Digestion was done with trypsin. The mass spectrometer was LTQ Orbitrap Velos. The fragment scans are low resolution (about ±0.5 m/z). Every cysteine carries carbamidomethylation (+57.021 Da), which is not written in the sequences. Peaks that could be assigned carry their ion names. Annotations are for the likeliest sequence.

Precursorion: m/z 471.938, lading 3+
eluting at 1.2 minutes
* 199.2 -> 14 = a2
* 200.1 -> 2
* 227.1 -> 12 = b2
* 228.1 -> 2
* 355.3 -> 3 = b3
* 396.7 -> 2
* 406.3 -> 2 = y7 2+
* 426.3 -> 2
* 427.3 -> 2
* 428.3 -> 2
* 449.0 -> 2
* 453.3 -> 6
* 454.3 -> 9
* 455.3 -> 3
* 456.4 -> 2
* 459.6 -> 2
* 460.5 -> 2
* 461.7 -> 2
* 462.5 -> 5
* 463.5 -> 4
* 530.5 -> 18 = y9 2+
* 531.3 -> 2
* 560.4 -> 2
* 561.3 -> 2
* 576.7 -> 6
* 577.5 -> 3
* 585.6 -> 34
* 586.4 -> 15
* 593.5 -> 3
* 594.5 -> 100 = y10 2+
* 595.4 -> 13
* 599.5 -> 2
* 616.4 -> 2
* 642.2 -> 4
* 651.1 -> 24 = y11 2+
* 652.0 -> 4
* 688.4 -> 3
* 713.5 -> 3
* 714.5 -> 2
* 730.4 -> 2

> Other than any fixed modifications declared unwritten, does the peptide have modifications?
None to report.

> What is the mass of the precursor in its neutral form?
1412.792 Da, which is the difference m/z − 1.00728 multiplied by 3.

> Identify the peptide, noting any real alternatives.
ILQTFLHALTEK, probability 99%

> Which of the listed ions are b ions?
b2 and b3.

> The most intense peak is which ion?
mz=594.5; ion=y10 2+; description=the last 10 residues (QTFLHALTEK), charge 2+

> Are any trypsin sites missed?
No site was missed.

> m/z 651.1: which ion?
What appears at m/z 651.1 is y11 2+, namely the last 11 residues (LQTFLHALTEK), charge 2+.